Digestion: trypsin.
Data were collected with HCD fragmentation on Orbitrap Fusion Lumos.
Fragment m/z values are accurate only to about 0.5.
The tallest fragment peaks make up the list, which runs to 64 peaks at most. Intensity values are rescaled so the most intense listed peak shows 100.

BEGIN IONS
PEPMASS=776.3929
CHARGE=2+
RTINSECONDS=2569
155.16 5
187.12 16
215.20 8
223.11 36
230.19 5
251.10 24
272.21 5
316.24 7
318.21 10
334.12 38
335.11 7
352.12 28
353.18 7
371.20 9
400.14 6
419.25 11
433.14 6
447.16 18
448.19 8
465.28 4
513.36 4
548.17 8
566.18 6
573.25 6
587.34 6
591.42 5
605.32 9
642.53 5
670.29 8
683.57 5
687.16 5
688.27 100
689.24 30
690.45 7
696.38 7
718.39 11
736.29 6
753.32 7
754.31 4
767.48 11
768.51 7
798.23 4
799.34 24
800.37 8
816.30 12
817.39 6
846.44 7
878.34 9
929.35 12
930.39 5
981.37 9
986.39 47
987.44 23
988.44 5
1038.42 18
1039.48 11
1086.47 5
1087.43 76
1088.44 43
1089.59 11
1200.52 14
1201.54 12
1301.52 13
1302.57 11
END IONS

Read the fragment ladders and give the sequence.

The precursor is at m/z 776.3929, its charge is 2+, and its neutral mass is 1550.771 Da.

We read the y series from the C-terminus, starting from water plus a proton (19.018):
y ion 155.16: +136.14 = a gap that this step does not resolve
y ion 318.21: +163.05 = Y
y ion 433.14: +114.93 = D
y ion 688.27: +255.13 = possibly R + V
y ion 816.30: +128.03 = K/Q
y ion 929.35: +113.05 = L/I
y ion 986.39: +57.04 = G
y ion 1087.43: +101.04 = T
y ion 1200.52: +113.09 = L/I
y ion 1301.52: +101.00 = T
From the last y ion to the whole peptide (MH+): 250.26 = possibly H + L/I, or S + Y

Take a proton (1.007) as the start and read the b series from the N-terminus:
b2 251.10: +250.09 = possibly H + L/I, or S + Y
b3 352.12: +101.02 = T
b5 566.18: +214.06 = possibly D + V, or L/I + T
b7 736.29: +170.11 = possibly A + V, or G + L/I

From these steps alone: <gap 250.09>TLTGL(K/Q)<gap 255.13>DY<gap 136.14>. L = Leu or Ile.

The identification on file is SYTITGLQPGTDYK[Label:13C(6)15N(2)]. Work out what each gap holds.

250.09 Da is SY, whose residues add up to 250.095.
255.13 Da is PGT, whose residues add up to 255.122.
136.14 Da is K[Label:13C(6)15N(2)], whose residues add up to 136.109.
The peptide's calculated mass is 1550.771 Da.

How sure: 0.99
Interpreted peaks: 155.16 is y1, 318.21 is y2, 433.14 is y3, 688.27 is y6, 816.30 is y7, 929.35 is y8, 986.39 is y9, 1087.43 is y10, 1200.52 is y11, 1301.52 is y12, 251.10 is b2, 352.12 is b3, 566.18 is b5, 736.29 is b7, 573.25 is y5-H2O, 670.29 is y6-H2O, 798.23 is y7-H2O, 799.34 is y7-NH3, 334.12 is b3-H2O, 447.16 is b4-H2O, 548.17 is b5-H2O, 605.32 is b6-H2O, 718.39 is b7-H2O, 846.44 is b8-H2O, 223.11 is a2, 767.48 is parent-H2O 2+, 353.18 is b3 13C, 689.24 is y6 13C, 800.37 is y7-NH3 13C, 817.39 is y7 13C, 930.39 is y8 13C, 987.44 is y9 13C, 1088.44 is y10 13C, 1201.54 is y11 13C, 1302.57 is y12 13C